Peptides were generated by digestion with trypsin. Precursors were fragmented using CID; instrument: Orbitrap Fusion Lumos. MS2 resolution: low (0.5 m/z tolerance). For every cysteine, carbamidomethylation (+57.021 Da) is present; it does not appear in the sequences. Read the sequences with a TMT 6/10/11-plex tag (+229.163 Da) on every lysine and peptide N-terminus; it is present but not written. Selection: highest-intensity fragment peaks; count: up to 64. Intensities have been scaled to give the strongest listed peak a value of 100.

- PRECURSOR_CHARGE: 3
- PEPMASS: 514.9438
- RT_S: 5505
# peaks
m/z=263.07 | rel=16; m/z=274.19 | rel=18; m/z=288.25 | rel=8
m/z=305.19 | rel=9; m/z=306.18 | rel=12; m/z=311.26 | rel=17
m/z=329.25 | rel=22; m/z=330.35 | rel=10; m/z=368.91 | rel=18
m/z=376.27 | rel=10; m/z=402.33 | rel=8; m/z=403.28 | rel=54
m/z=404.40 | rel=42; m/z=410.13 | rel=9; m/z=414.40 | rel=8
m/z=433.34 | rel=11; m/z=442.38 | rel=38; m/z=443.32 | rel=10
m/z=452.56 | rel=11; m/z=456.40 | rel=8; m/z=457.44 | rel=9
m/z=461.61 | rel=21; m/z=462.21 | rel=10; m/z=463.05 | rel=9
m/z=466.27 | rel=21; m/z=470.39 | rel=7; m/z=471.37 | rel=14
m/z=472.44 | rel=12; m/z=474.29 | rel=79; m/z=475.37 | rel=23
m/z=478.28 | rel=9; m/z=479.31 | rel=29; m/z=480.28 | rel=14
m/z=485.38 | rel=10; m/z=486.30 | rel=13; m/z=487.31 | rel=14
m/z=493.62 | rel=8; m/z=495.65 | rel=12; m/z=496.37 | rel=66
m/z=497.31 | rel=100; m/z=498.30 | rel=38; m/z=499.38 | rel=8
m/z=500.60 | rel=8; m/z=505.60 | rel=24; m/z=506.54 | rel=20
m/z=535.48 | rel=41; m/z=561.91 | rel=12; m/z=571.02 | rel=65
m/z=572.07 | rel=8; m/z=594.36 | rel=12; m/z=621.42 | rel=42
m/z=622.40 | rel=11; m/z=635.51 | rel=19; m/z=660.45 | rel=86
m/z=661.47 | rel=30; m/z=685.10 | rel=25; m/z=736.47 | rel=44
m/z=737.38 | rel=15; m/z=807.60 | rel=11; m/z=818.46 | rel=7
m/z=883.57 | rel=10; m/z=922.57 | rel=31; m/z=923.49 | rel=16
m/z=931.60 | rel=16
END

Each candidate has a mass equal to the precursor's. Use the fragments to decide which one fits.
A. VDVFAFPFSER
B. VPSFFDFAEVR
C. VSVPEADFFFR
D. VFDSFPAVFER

Option: B; peptide: VPSFFDFAEVR.

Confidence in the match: near certain, 99%
Fragment assignments:
mz,ion
274.19,y2
311.26,y5++
329.25,b1
368.91,y6++
403.28,y3
442.38,y7++
456.40,y4-H2O
474.29,y4
475.37,y4 isotope
485.38,a3
535.48,b7++
571.02,b8++
621.42,y5
622.40,y5 isotope
635.51,b9++
660.45,b4
661.47,b4 isotope
685.10,b10++
736.47,y6
737.38,y6 isotope
807.60,b5
883.57,y7
922.57,b6
923.49,b6 isotope